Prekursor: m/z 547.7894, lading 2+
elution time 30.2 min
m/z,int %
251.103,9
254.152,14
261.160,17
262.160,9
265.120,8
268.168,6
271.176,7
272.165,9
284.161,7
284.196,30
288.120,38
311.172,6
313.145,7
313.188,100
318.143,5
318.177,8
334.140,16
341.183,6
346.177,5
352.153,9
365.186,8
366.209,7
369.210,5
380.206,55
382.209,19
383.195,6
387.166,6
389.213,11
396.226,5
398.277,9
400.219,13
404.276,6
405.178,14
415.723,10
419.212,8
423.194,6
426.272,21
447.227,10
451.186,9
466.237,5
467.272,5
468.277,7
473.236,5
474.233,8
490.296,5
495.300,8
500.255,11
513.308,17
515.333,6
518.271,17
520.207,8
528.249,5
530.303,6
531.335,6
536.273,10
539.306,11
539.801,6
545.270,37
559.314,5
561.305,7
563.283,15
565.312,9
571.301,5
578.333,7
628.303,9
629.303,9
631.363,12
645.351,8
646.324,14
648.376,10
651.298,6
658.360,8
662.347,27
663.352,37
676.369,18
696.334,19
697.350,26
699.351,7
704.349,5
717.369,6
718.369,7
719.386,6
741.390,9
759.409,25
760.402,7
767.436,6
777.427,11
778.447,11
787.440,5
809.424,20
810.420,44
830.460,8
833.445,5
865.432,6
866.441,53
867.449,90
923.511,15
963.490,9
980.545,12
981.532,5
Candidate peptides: {"IQALSYTADL": 0.99}
Molecular formula: C49H79N11O17
Calculated mass: 1093.5655 Da
Matched intensity: 19%
Bond coverage: 6 of 9
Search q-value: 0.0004
Protein: DUF4139 domain-containing protein (MXAN_0657, Q1DEJ8)
Protein's organism: Myxococcus xanthus
Precursor neutral mass: 1093.564 Da
Residues whose order the peaks leave open: I1-A3, A8-D9
Peak assignments: 313.188 b3 | 398.277 a4 | 419.212 y4 | 426.272 b4 | 495.300 b5-H2O | 513.308 b5 | 648.376 a6 | 651.298 y6-H2O | 658.360 b6-H2O | 676.369 b6 | 759.409 b7-H2O | 760.402 b7-NH3 | 777.427 b7 | 963.490 b9

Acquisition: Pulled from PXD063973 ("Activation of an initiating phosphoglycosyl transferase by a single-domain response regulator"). The origin of the sample is Myxococcus xanthus DK 1622. Recorded for this sample: strain: DK1622 background; material: cells. Protein digestion was performed with trypsin. Peptides were fragmented with HCD and the spectra were recorded on Orbitrap Exploris 480.